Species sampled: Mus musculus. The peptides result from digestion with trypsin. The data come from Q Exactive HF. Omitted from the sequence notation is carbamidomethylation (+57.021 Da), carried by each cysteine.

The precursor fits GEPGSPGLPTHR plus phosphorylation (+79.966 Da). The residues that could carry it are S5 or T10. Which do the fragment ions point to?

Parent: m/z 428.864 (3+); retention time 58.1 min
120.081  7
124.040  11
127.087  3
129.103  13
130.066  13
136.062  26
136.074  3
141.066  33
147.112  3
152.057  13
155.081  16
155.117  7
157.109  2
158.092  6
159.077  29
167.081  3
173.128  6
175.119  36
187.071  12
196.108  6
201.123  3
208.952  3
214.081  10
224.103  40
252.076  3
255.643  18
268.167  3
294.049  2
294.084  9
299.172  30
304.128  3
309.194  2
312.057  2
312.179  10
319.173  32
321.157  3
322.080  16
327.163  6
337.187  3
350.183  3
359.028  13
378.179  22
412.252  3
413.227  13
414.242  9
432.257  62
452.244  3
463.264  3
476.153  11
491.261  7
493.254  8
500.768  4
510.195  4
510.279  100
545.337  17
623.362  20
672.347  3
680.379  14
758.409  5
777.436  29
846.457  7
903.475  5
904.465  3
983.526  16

So it is S5: GEPGS(ph)PGLPTHR. S5, not T10, is consistent with y4 at 510.279, y5 at 623.362 and y7 at 777.436.

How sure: very strong
Explained peaks: y4 at 510.279, y1 at 175.119, y7 at 777.436, a2 at 159.077, y5 at 623.362, y4++ at 255.643, int. PGS(ph) at 322.080, y6 at 680.379, y3 at 413.227, b2 at 187.071, int. PGS(ph)PG at 476.153, y2 at 312.179, y4-NH3 at 493.254, y8-H3PO4 at 846.457, y1-NH3 at 158.092, y9-H3PO4 at 903.475, y10-H3PO4++ at 500.768, y9-H3PO4++ at 452.244, int. PGL at 268.167, y1-H2O at 157.109